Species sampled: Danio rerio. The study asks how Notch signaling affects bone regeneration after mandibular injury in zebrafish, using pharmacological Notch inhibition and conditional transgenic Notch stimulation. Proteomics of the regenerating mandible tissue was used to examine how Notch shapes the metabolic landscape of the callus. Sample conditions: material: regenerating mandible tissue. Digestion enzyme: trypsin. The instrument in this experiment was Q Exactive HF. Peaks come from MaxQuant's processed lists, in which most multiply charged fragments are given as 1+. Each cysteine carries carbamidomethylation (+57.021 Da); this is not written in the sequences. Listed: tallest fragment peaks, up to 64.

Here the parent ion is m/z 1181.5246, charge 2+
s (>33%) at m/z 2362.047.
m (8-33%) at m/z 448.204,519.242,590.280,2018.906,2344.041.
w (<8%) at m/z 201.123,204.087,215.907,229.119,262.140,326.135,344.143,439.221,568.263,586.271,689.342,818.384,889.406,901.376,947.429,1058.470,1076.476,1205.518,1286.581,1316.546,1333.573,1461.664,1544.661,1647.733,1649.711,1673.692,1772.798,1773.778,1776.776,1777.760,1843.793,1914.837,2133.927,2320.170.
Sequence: EVDLEEGEKQEEEEVAAGEDK (very strong)
PTMs: none | Calculated monoisotopic mass: 2361.0343 Da | Precursor mass error: +0.1 ppm | Intensity explained: 85% | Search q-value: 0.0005 | Protein's organism: Danio rerio
Assigned peaks:
  201.123 a_2
  229.119 b_2
  262.140 y_2
  326.135 b_3-H2O
  344.143 b_3
  439.221 b_4-H2O
  448.204 y_4
  519.242 y_5
  568.263 b_5-H2O
  586.271 b_5
  590.280 y_6
  689.342 y_7
  818.384 y_8
  901.376 b_8
  947.429 y_9
  1058.470 y_10-H2O
  1076.476 y_10
  1205.518 y_11
  1286.581 b_11
  1316.546 y_12-NH3
  1333.573 y_12
  1461.664 y_13
  1544.661 b_13
  1647.733 y_15
  1673.692 b_14
  1776.776 y_16
  1843.793 b_16
  1914.837 b_17
  2018.906 y_18
  2133.927 y_19
  2362.047 precursor